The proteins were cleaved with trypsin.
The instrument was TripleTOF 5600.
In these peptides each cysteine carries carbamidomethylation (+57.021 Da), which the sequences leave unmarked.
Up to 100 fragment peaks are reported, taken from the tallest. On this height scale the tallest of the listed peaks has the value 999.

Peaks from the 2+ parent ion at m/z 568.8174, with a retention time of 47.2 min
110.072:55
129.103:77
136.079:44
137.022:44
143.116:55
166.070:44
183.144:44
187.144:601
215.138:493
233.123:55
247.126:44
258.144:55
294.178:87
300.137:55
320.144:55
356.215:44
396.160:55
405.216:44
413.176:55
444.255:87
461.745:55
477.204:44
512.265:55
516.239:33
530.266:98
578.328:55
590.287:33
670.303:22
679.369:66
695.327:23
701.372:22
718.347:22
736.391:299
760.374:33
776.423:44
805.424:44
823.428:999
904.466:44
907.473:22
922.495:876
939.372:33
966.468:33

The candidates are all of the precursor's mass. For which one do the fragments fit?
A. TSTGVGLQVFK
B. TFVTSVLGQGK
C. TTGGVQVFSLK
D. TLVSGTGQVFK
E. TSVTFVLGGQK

Candidate D, TLVSGTGQVFK. In terms of matched b and y ions, the counts are 1 for A, 0 for B, 0 for C, 8 for D and 0 for E.

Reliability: near certain
Ion assignments:
187.14	a(2)
215.14	b(2)
294.18	y(2)
461.75	y(9) 2+
578.33	y(5)
679.37	y(6)
736.39	y(7)
805.42	y(8)-H2O
823.43	y(8)
904.47	y(9)-H2O
922.50	y(9)